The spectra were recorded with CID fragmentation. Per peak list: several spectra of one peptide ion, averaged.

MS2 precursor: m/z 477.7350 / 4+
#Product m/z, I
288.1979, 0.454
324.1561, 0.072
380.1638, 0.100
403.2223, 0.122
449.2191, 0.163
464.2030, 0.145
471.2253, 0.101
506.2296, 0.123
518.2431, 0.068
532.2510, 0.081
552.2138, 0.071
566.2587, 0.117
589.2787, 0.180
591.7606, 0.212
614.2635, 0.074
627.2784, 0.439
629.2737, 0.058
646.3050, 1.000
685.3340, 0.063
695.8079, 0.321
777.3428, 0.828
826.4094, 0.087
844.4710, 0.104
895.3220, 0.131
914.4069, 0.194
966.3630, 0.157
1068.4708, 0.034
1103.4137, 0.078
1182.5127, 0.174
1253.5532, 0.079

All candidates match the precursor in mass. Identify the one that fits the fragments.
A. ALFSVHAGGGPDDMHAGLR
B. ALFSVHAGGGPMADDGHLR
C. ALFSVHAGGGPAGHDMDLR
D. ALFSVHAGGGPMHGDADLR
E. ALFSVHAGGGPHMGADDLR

Option: E; peptide: ALFSVHAGGGPHMGADDLR. Ion matches (b and y): 11 for A, 11 for B, 12 for C, 14 for D and 16 for E.

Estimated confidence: very high, 99%
Ion assignments:
288.1979  y2
324.1561  int(SVH)
403.2223  y3
449.2191  b10^2+
464.2030  y14^3+
471.2253  int(FSVH)
506.2296  y9^2+
518.2431  y4
589.2787  y5
591.7606  y12^2+
627.2784  y13^2+
629.2737  y6-NH3
646.3050  y6
695.8079  y14^2+
777.3428  y7
914.4069  y8
1068.4708  y10
1182.5127  y12
1253.5532  y13